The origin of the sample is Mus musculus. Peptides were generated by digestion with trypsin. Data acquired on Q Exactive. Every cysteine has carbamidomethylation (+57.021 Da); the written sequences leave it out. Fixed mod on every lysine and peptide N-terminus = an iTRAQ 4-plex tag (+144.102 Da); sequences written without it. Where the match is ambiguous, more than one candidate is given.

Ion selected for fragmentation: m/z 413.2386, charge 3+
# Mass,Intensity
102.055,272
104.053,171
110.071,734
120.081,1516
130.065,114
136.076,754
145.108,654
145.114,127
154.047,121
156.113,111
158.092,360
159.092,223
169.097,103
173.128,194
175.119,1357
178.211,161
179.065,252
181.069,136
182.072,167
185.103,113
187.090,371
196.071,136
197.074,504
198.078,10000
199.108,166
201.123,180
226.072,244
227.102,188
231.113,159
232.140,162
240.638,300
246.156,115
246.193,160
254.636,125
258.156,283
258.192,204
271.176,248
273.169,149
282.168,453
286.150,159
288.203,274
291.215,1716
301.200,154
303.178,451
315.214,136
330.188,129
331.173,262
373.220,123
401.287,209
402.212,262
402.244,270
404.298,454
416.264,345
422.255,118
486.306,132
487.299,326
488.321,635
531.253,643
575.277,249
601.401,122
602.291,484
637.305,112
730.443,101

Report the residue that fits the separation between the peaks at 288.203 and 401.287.
The observed gap, 113.084, agrees with the residue mass of leucine or isoleucine (L/I), 113.084.

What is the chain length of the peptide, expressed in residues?
Its length is 9 residues.

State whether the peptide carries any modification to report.
No, none.

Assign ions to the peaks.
{"y1": 175.119, "y2": 288.203, "y3": 401.287, "y4": 488.321, "y5": 601.401, "y5^2+": 301.200, "y6": 730.443, "b1": 282.168, "b3^2+": 254.636, "b4": 637.305, "y1-NH3": 158.092, "y2-NH3": 271.176, "imm. E": 102.055, "imm. H": 110.071, "cleaved tag": 145.108}

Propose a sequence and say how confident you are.
HPEELSLLR (firm)